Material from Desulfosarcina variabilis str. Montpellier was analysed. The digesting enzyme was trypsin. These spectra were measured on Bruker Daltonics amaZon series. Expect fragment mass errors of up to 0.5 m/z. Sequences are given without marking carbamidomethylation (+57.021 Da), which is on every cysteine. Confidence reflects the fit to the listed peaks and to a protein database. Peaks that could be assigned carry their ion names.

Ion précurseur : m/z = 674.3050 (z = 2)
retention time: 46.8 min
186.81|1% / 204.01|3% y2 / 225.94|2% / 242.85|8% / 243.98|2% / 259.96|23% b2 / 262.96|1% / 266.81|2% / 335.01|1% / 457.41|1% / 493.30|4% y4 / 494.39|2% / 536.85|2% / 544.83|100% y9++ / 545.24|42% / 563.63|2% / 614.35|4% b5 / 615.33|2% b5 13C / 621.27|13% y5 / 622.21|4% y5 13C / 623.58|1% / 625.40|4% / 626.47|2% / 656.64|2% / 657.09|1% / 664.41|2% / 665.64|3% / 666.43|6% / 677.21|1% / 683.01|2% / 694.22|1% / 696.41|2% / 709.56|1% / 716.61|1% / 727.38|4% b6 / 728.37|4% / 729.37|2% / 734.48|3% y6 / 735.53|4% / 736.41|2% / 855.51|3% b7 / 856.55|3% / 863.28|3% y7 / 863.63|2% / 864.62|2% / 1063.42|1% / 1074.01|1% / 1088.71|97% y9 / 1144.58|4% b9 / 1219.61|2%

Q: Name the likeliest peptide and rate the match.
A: VCPQEIQCEGK
Est. probability: 0.99
Could also be: -

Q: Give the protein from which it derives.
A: Glutamate synthase (NADPH), homotetrameric (DSCW_35280, A0A5K7Z8T4, Desulfosarcina widdelii), residues 97 to 107.